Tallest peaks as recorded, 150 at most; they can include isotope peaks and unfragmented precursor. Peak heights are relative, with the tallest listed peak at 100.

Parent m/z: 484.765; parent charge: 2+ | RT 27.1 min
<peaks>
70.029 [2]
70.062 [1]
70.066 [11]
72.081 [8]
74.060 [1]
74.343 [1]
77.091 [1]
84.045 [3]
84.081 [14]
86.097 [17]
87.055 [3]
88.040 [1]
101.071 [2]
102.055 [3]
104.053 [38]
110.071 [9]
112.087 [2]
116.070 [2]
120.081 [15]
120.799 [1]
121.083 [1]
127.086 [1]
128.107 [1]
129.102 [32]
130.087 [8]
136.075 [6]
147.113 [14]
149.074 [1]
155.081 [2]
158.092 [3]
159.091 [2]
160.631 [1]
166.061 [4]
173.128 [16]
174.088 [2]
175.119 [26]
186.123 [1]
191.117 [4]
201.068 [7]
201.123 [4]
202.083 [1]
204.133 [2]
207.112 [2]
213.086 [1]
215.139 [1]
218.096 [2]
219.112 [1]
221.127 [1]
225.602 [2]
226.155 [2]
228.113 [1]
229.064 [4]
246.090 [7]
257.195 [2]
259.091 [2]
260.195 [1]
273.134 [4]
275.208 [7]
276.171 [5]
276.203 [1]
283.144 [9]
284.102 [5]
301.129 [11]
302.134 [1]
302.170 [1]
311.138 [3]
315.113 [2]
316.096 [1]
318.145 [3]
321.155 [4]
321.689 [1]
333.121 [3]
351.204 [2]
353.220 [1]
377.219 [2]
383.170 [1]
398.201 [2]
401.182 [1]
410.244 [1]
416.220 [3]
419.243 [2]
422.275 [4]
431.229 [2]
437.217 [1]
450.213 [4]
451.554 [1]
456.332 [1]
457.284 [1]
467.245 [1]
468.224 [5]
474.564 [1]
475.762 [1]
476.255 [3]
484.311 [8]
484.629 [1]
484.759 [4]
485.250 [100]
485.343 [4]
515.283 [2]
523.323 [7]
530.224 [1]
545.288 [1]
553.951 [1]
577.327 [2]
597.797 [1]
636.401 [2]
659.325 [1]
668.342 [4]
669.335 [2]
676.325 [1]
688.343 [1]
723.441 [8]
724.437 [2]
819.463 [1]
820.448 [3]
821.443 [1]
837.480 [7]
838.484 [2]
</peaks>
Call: MNSLTFKK [confident, 99%]
Share of listed intensity explained: 38%; Bond coverage: 7 of 7; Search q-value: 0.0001; Source protein: Dedicator of cytokinesis protein 7 (Dock7, Q8R1A4); Observed mass: 967.515 Da; Residues whose order the peaks leave open: none
Interpreted peaks: 147.113 is y1 | 275.208 is y2 | 422.275 is y3 | 523.323 is y4 | 636.401 is y5 | 723.441 is y6 | 837.480 is y7 | 419.243 is y7++ | 246.090 is b2 | 333.121 is b3 | 129.102 is y1-H2O | 130.087 is y1-NH3 | 257.195 is y2-H2O | 353.220 is y6-H2O++ | 819.463 is y7-H2O | 820.448 is y7-NH3 | 410.244 is y7-H2O++ | 229.064 is b2-NH3 | 315.113 is b3-H2O | 316.096 is b3-NH3 | 530.224 is b5-NH3 | 218.096 is a2 | 475.762 is prec-H2O++ | 476.255 is prec-NH3++ | 302.170 is internal-SLT | 377.219 is internal-TFK | 74.060 is immonium T | 84.081 is immonium K-NH3 | 86.097 is immonium L/I | 87.055 is immonium N | 104.053 is immonium M | 120.081 is immonium F | 121.083 is immonium F M+1 | 838.484 is y7 M+1

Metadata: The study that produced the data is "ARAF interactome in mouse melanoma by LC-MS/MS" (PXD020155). Organism: Mus musculus. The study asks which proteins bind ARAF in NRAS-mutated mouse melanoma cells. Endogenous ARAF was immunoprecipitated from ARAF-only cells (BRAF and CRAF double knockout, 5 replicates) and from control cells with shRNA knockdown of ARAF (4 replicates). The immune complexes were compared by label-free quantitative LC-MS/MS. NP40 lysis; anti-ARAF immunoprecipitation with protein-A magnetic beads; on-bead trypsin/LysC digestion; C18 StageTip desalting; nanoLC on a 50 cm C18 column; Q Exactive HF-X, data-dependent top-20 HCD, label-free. The sample: strain: NRAS-mutated mouse melanoma cells; material: cultured melanoma cells; medium: HAM F-12 with 10% fetal bovine serum; extract: anti-ARAF immunoprecipitation, on-bead tryptic digest. Digestion: trypsin. Fragmentation by HCD; spectra measured on Q Exactive HF-X.